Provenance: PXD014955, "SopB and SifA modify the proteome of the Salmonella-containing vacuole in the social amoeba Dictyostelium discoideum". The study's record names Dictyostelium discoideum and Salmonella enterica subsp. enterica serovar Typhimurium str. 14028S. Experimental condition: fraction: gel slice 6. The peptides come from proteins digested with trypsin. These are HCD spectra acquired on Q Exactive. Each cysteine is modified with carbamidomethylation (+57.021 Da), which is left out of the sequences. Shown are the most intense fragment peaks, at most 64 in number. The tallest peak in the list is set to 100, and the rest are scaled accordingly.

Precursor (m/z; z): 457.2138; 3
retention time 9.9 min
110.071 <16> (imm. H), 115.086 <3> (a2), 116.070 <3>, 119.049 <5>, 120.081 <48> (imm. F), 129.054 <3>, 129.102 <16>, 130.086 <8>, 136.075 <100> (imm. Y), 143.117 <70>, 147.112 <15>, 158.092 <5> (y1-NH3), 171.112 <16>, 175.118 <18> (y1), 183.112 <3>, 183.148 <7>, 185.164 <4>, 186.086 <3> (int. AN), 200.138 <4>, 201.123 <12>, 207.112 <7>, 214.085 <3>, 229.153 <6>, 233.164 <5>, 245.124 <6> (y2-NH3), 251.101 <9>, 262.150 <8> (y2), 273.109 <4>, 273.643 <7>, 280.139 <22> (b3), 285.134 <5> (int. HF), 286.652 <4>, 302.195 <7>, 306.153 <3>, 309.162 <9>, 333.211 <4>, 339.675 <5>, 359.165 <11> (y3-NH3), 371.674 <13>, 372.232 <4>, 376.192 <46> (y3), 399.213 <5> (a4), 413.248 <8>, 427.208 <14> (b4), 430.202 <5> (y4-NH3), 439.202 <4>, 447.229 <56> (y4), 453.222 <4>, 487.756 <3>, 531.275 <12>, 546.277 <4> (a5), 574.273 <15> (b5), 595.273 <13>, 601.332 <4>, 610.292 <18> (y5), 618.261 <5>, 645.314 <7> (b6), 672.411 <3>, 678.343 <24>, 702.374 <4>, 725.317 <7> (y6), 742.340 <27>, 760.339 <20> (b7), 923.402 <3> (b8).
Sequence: AAHFFADYANSR
Conf.: 0.99
Other candidates: none in contention
Molecular formula: C62H84N18O18; Error: -1.1 ppm; Bond coverage: 9 of 11; Protein match: 4-aminobutyrate aminotransferase (gabT, Q55FI1); Species: Dictyostelium discoideum; Precursor neutral mass: 1368.620 Da; Residues whose order the peaks leave open: A1-H3